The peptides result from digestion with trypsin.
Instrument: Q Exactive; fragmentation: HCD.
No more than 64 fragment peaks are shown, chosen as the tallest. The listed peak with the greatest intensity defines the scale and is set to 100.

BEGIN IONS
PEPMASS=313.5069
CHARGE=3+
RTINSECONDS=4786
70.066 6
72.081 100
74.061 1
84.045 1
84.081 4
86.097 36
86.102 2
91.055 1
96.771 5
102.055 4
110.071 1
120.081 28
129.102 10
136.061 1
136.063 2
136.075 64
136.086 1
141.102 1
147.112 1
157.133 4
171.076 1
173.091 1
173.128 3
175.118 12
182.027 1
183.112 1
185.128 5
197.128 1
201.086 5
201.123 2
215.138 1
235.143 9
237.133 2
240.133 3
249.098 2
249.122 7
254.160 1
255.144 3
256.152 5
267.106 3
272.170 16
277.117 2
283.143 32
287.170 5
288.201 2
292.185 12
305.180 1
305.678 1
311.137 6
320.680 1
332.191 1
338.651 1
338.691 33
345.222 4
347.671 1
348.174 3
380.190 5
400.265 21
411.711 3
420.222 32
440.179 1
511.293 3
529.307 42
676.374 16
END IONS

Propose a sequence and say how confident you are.
VYFEKPR (confident, 99%)

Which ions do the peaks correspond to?
y1+ 175.118; y2+ 272.170; y3+ 400.265; y4+ 529.307; y5+ 676.374; y5++ 338.691; y6++ 420.222; y2-H2O+ 254.160; y2-NH3+ 255.144; y4-H2O+ 511.293; y4-H2O++ 256.152; y6-NH3++ 411.711; a2+ 235.143; int(FE-CO) 249.122; int(FE) 277.117; int(YF-CO) 283.143; int(YF) 311.137; int(YFE) 440.179; immonium P 70.066; immonium V 72.081; immonium E-H2O 84.045; immonium K-NH3 84.081; immonium E 102.055; immonium F 120.081; immonium Y 136.075

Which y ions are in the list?
y1, y2, y3, y4, y5 and y6.

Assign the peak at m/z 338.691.
m/z 338.691, ion y5++, the last 5 residues (FEKPR), charge 2+.

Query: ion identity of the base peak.
The signal at m/z 72.081 is annotated immonium V: the immonium ion of valine.